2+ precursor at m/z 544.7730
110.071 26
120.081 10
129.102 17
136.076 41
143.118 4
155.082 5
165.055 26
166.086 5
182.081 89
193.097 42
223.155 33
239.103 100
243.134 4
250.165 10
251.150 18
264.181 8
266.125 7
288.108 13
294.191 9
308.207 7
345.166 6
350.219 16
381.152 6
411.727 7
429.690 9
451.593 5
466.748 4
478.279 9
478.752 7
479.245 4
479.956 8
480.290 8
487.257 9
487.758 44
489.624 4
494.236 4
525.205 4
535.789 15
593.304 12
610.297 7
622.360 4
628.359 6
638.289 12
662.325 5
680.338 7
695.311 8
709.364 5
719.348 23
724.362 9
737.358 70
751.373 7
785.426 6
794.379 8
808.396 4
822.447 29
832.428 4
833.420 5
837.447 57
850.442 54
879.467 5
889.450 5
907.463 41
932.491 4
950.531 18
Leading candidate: VLHQDSGLGY (high, 99%)
PTMs: none; Molecular formula: C48H73N13O16; Calculated mass: 1087.5298 Da; Mass error: +1.5 ppm; Protein match: Terminal nucleotidyltransferase 5A (TENT5A, Q96IP4)
Marked peaks:
110.071 26 imm(H)
120.081 10 n/a
129.102 17 n/a
136.076 41 imm(Y)
143.118 4 n/a
155.082 5 n/a
165.055 26 n/a
166.086 5 n/a
182.081 89 y1
193.097 42 n/a
223.155 33 internal LH-28
239.103 100 y2
243.134 4 n/a
250.165 10 n/a
251.150 18 internal LH
264.181 8 n/a
266.125 7 internal HQ
288.108 13 n/a
294.191 9 n/a
308.207 7 n/a
345.166 6 n/a
350.219 16 b3
381.152 6 internal HQD
411.727 7 n/a
429.690 9 y8-18^2+
451.593 5 n/a
466.748 4 n/a
478.279 9 b4
478.752 7 n/a
479.245 4 n/a
479.956 8 n/a
480.290 8 n/a
487.257 9 n/a
487.758 44 n/a
489.624 4 n/a
494.236 4 internal LHQD
525.205 4 n/a
535.789 15 n/a
593.304 12 b5
610.297 7 n/a
622.360 4 n/a
628.359 6 n/a
638.289 12 n/a
662.325 5 b6-18
680.338 7 b6
695.311 8 n/a
709.364 5 a7
719.348 23 b7-18
724.362 9 n/a
737.358 70 b7
751.373 7 n/a
785.426 6 n/a
794.379 8 n/a
808.396 4 n/a
822.447 29 a8
832.428 4 b8-18
833.420 5 b8-17
837.447 57 n/a
850.442 54 b8
879.467 5 a9
889.450 5 b9-18
907.463 41 b9
932.491 4 n/a
950.531 18 n/a

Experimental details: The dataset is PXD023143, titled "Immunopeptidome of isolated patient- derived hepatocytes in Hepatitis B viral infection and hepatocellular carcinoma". The analysed material came from Homo sapiens. Experimental condition: extract: HLA-I bound peptides (immunoprecipitation). Digestion protocol: none (no protease). The measurements used Orbitrap Fusion Lumos as the mass spectrometer and HCD for fragmentation.